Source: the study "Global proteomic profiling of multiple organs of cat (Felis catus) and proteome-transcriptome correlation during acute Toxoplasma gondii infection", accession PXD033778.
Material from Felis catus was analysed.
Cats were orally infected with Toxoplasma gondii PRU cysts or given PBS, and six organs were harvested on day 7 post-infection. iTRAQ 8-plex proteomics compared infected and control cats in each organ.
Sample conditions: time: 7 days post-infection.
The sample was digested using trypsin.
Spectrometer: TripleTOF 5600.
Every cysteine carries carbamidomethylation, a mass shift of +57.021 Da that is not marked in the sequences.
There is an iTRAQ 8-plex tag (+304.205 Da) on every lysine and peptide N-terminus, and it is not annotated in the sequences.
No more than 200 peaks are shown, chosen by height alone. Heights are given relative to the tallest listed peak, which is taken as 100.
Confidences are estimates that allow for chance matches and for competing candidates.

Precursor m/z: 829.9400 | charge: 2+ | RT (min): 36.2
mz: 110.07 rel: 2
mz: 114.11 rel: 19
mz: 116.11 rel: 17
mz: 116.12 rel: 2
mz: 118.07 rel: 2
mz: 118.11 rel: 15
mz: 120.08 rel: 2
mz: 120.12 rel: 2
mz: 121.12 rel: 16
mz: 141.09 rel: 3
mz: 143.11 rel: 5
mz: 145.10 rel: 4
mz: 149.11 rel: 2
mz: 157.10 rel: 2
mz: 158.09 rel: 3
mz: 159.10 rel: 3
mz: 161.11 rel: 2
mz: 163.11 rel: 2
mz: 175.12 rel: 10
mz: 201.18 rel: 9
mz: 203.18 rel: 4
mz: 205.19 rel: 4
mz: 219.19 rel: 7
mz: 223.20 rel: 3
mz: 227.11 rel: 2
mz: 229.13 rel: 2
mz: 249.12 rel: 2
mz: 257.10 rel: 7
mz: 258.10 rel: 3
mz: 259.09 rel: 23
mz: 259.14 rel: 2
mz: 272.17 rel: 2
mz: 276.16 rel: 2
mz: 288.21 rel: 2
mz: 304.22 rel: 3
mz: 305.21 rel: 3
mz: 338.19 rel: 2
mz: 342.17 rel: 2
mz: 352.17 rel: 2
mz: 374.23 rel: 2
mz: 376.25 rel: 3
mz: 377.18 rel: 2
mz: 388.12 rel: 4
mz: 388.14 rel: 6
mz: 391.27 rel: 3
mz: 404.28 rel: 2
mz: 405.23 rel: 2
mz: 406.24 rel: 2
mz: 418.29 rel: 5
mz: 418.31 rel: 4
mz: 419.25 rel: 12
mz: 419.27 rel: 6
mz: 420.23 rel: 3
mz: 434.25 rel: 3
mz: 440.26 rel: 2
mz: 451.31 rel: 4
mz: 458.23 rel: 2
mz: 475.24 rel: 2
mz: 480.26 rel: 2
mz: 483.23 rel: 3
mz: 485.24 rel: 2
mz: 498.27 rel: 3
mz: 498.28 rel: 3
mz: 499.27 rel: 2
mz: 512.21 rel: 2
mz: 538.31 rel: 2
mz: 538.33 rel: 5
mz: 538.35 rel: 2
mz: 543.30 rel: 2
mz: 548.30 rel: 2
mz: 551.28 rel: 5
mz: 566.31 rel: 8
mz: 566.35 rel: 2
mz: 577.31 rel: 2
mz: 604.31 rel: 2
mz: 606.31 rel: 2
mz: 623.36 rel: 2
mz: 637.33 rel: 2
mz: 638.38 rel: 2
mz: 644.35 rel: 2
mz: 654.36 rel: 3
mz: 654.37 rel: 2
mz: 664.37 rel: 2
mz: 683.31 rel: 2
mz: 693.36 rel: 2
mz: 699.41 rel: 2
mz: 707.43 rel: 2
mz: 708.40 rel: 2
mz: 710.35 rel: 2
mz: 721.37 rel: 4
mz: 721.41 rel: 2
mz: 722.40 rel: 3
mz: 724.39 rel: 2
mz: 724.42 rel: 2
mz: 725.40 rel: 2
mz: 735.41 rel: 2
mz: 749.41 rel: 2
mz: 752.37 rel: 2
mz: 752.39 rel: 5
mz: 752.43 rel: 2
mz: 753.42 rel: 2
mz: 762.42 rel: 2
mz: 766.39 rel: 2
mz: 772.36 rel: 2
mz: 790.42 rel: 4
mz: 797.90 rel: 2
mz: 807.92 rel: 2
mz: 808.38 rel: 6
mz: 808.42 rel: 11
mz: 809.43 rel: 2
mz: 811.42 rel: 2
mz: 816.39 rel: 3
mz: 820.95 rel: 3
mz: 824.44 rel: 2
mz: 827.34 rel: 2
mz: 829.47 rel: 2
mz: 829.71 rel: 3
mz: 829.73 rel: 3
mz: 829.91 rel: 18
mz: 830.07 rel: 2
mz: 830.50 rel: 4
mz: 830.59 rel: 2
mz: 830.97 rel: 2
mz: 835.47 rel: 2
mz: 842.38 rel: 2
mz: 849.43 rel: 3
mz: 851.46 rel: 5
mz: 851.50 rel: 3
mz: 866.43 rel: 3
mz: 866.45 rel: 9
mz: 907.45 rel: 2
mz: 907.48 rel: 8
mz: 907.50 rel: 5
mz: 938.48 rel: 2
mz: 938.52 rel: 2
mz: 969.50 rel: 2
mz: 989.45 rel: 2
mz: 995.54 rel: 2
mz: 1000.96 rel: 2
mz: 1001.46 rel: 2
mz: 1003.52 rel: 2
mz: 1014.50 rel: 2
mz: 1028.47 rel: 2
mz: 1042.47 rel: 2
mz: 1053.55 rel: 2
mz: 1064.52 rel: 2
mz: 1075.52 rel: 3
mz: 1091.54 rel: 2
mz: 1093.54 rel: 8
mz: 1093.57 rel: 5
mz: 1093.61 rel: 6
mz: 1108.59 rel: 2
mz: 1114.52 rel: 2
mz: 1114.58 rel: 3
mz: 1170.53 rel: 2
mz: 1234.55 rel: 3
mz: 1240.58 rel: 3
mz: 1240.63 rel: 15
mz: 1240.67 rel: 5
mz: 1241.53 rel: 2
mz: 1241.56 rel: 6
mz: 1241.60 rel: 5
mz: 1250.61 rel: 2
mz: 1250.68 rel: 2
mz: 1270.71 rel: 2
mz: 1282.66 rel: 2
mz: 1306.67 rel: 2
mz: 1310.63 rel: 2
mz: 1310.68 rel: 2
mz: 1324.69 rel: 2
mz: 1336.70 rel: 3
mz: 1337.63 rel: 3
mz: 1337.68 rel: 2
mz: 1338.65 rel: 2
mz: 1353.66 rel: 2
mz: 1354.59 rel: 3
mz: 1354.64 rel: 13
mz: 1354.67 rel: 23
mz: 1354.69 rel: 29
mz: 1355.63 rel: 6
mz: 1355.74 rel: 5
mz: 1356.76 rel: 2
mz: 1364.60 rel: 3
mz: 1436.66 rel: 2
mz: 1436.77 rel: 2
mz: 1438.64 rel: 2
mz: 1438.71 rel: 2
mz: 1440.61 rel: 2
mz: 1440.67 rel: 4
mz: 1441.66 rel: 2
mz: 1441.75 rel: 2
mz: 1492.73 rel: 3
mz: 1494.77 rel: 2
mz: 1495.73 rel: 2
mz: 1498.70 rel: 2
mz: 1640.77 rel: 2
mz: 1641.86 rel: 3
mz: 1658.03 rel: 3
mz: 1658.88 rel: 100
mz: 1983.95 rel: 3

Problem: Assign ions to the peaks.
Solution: y1 +R 175.12, y2 +T 276.16, y5 +SST 551.28, y6 +L 664.37, y7 +G 721.37, y8 +S 808.42, y9 +V 907.48, y10 +W 1093.57, y11 +F 1240.63, b1 +N 419.25, b2 +F 566.31, b3 +W 752.39, b4 +V 851.46, b5 +S 938.52, b7 +GL 1108.59, b9 +SS 1282.66, y2-NH3 259.14, y8-H2O 790.42, a1 391.27, a2 538.33, parent-H2O^2+ 820.95, parent 1658.88, cleaved tag 305.21, tag reporter 114.11, tag reporter 116.11, tag reporter 116.12, tag reporter 118.11, tag reporter 120.12, y8 iso1 809.43

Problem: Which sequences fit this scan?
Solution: {"NFWVSGLSSTTR": "almost certain, 99%"}

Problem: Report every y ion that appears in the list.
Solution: y1, y2, y5, y6, y7, y8, y9, y10 and y11.